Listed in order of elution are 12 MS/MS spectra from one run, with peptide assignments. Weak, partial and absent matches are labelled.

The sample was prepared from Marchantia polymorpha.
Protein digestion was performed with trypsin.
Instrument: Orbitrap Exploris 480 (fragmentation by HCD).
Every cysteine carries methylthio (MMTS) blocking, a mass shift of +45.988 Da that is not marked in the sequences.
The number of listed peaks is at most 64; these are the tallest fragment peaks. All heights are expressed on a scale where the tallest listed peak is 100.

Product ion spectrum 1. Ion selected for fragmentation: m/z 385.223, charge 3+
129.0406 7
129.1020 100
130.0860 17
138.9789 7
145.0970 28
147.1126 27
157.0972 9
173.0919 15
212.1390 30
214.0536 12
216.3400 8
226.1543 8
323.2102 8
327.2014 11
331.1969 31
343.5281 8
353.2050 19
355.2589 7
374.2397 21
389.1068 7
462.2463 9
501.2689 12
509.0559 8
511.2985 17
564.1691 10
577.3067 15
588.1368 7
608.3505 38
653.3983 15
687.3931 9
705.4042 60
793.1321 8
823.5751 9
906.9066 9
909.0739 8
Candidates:
1) KGVSEPPKPSK | leaning
Peak identities:
129.1020 → y1-H2O
130.0860 → y1-NH3
147.1126 → y1
157.0972 → y3-H2O++
327.2014 → y6++
331.1969 → y3
501.2689 → b5
653.3983 → y6

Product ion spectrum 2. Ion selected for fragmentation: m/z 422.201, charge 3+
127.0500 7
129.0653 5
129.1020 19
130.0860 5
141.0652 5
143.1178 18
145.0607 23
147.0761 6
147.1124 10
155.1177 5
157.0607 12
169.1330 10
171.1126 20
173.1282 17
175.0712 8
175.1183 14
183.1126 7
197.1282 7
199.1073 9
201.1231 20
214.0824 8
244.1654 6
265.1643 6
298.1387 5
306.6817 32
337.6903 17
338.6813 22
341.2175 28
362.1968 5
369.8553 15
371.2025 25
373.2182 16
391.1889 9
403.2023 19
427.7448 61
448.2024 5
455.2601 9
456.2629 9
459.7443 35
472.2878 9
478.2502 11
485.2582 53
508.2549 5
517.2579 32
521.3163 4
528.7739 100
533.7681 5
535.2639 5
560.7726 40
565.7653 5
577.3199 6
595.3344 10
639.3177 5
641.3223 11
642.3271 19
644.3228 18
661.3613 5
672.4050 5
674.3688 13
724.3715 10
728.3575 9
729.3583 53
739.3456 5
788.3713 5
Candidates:
1) GSSDLEM[Oxidation]RPTR | confident
Peak identities:
127.0500 → b2-H2O
145.0607 → b2
175.1183 → y1
214.0824 → b3-H2O
265.1643 → y4++
306.6817 → y5-CH4SO++
338.6813 → y5++
371.2025 → y6-CH4SO++
373.2182 → y3
403.2023 → y6++
427.7448 → y7-CH4SO++
459.7443 → y7++
485.2582 → y8-CH4SO++
508.2549 → y8-H2O++
517.2579 → y8++
528.7739 → y9-CH4SO++
560.7726 → y9++
788.3713 → y6-NH3
Likely also present: LSADNPPK [z=2] - y1 147.1124, b2 201.1231, y2 244.1654, y3 341.2175, y4 455.2601, y6 641.3223, y7 728.3575

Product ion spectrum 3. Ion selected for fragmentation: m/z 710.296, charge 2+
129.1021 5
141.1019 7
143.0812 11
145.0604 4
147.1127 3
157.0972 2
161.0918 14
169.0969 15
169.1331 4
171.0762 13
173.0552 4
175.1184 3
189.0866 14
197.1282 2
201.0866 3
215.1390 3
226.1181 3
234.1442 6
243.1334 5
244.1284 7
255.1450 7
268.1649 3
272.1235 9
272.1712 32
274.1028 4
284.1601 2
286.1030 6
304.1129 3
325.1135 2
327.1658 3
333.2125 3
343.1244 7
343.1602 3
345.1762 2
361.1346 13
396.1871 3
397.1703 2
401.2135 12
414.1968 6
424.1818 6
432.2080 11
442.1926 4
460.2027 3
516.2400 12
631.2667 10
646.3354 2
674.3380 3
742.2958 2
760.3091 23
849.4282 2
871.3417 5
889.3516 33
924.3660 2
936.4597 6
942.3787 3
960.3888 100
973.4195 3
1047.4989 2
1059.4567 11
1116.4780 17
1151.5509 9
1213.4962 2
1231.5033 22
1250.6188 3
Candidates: none found

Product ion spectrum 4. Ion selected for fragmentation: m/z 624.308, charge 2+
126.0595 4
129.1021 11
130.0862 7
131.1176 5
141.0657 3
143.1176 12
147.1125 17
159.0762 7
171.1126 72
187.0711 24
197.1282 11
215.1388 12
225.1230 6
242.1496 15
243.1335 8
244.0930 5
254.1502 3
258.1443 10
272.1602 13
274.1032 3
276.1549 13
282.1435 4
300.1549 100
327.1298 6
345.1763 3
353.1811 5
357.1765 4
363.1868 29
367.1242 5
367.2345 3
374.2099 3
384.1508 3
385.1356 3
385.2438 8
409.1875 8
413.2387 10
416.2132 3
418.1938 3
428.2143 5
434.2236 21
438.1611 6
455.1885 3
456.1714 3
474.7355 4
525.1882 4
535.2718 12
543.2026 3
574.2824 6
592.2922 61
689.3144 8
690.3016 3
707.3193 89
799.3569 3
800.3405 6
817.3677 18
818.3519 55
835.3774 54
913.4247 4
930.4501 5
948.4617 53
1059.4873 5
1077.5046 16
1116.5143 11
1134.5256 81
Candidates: no confident match

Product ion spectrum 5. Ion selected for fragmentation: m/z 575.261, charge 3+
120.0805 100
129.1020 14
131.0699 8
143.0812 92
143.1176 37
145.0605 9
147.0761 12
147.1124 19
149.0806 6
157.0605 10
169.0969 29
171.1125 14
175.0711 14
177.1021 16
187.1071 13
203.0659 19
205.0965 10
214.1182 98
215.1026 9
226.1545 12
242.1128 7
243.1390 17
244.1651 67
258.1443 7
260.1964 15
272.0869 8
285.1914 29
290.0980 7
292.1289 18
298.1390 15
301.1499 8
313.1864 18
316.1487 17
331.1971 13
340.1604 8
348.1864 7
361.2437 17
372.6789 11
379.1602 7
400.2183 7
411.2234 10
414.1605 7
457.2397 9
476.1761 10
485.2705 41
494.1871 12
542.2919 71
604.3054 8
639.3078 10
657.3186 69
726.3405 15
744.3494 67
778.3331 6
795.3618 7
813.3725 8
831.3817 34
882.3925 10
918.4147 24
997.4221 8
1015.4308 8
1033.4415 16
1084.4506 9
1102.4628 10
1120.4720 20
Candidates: not identified

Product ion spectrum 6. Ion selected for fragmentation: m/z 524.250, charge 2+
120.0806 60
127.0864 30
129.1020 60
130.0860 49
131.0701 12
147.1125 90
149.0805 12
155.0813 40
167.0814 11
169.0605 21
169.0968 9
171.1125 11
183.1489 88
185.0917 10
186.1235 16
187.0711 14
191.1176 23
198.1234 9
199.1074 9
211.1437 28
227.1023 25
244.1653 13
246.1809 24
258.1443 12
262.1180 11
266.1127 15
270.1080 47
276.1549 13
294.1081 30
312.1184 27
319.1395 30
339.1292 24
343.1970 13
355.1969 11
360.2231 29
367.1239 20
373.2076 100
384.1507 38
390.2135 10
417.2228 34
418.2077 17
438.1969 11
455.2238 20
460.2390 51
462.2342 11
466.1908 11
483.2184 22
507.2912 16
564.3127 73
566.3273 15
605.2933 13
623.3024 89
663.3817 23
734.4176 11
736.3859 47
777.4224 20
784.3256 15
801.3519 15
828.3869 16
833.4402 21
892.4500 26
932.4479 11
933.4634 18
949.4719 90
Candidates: unassigned

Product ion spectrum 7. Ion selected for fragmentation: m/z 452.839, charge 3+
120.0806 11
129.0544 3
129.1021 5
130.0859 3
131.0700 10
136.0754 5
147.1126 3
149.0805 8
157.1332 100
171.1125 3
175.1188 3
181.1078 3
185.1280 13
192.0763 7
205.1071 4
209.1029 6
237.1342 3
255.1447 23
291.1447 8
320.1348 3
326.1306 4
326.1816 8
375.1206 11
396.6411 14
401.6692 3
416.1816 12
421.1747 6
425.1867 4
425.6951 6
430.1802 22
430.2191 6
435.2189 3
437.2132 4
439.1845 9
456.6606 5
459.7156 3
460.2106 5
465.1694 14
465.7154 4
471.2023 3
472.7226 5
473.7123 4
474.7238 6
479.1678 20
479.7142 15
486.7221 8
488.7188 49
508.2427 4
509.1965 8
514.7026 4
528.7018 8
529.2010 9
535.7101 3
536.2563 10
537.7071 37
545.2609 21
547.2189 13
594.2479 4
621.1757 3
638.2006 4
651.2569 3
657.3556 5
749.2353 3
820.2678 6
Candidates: not identified

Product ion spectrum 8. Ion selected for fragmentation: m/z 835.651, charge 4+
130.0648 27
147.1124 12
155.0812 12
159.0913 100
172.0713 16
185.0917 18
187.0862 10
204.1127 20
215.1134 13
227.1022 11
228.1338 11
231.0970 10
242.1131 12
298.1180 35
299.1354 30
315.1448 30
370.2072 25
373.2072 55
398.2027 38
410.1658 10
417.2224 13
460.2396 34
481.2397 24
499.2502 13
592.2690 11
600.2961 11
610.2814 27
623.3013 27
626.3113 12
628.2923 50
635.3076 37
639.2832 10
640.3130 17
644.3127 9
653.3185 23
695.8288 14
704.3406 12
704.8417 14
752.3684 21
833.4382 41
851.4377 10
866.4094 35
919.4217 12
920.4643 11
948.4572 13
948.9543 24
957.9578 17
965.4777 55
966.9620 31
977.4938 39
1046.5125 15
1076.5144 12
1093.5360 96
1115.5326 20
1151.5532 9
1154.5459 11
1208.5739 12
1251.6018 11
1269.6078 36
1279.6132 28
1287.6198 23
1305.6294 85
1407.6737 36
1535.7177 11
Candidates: no peptide assigned

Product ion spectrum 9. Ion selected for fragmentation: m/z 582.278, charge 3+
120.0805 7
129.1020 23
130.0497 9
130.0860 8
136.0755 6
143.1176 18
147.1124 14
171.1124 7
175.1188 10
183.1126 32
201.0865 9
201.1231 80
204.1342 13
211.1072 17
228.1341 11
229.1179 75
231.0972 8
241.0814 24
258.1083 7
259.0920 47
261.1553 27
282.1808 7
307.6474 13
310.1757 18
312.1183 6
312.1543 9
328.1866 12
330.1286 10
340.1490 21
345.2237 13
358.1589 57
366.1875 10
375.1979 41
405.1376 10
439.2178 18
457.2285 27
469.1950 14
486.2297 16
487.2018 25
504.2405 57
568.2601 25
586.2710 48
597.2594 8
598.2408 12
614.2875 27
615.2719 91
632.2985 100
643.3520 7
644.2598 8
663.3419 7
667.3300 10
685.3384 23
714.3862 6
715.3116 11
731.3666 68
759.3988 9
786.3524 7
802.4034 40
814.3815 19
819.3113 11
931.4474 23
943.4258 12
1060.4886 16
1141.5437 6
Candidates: no confident match

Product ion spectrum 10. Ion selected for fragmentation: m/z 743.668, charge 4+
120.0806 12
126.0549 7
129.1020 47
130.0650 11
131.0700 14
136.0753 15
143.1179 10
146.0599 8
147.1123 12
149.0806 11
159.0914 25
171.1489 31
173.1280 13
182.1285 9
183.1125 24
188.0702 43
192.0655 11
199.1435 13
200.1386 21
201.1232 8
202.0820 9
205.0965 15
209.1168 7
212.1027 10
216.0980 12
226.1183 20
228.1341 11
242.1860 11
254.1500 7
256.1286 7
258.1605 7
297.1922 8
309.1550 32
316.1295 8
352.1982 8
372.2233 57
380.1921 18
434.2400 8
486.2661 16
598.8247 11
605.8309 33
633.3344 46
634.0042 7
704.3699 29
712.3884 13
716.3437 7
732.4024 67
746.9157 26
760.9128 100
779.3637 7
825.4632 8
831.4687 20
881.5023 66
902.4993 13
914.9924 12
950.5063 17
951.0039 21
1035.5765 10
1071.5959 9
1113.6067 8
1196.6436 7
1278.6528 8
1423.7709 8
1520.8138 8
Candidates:
1) LKPPPGLAATAVSPHPGGIPPNAVVFNPQK | fairly confident
Peak identities:
120.0806 → imm. F
129.1020 → y1-H2O
147.1123 → y1
212.1027 → internal PGG
228.1341 → internal GGI
242.1860 → b2
309.1550 → internal PPN
372.2233 → y3
380.1921 → internal PPNA
486.2661 → y4
605.8309 → y11++
633.3344 → y5
732.4024 → y6
831.4687 → y7
881.5023 → b19++
902.4993 → y8
1035.5765 → b22++
1113.6067 → y10

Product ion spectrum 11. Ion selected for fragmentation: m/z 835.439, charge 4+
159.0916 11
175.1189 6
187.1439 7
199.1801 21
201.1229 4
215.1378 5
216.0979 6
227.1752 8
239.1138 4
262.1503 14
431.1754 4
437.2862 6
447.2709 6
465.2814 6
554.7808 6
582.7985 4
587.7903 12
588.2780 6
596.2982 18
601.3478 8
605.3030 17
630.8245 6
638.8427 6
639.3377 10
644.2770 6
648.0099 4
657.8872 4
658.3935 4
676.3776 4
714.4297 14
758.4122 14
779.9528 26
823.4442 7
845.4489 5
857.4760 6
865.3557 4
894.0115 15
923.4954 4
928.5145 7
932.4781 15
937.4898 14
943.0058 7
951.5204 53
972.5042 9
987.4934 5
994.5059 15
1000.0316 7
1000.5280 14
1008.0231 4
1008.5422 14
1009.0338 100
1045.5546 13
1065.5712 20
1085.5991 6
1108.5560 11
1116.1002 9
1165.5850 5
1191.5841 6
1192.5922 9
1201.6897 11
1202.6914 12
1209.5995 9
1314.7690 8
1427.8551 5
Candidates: no reliable match

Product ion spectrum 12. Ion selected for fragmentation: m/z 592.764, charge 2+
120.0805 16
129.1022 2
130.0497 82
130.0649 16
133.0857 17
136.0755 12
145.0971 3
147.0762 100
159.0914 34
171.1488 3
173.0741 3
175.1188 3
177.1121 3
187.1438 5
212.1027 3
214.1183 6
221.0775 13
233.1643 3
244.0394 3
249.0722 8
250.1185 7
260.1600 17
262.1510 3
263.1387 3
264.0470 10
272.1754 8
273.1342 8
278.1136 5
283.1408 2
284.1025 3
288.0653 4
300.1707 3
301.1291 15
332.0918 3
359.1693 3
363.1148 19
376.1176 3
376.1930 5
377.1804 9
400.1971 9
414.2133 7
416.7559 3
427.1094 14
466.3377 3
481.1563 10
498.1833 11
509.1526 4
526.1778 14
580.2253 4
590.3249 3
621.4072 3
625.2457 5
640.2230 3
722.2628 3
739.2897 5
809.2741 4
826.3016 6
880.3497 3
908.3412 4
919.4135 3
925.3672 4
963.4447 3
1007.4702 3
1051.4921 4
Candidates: no peptide assigned